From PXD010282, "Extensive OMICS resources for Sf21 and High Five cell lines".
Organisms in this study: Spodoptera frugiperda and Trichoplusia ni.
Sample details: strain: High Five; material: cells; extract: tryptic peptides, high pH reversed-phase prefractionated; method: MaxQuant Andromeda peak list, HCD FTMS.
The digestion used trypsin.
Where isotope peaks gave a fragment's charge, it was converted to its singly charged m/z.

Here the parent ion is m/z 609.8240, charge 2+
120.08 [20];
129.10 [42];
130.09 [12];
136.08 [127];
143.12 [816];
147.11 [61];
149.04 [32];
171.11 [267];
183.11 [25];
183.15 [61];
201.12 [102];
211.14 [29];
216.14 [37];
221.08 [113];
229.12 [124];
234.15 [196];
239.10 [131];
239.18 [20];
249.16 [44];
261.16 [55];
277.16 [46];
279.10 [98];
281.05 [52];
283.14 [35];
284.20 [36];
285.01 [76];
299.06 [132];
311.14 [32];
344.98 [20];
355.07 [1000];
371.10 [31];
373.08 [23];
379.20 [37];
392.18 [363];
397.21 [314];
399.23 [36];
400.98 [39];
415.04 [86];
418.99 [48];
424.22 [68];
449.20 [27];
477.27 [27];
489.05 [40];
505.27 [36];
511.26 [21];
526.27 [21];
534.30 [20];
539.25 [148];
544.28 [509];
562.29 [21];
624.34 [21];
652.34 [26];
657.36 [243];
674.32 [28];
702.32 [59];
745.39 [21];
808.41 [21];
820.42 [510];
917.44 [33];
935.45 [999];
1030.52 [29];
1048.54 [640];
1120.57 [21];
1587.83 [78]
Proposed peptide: GIIDYIFYSK
Match confidence: 99%
Monoisotopic mass: 1217.6332 Da
Precursor error: +0.2 ppm
Matched intensity: 73%
Cleavages seen: 8 of 9
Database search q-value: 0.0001
Order not fixed by the main ion series: G1-I2
Peak annotations: 120.08 is imm(F); 129.10 is y1-H2O; 130.09 is y1-NH3; 136.08 is imm(Y); 143.12 is a2; 147.11 is y1; 171.11 is b2; 201.12 is internal ID-CO; 216.14 is y2-H2O; 229.12 is internal ID; 234.15 is y2; 249.16 is internal YI-CO; 261.16 is internal IF; 277.16 is internal YI; 279.10 is internal DY; 283.14 is internal FY-CO; 284.20 is b3; 311.14 is internal FY; 379.20 is y3-H2O; 392.18 is internal IDY; 397.21 is y3; 399.23 is b4; 424.22 is internal YIF; 505.27 is internal IIDY; 511.26 is internal IFYS; 526.27 is y4-H2O; 539.25 is internal DYIF; 544.28 is y4; 562.29 is b5; 657.36 is y5; 820.42 is y6; 917.44 is y7-H2O; 935.45 is y7; 1030.52 is y8-H2O; 1048.54 is y8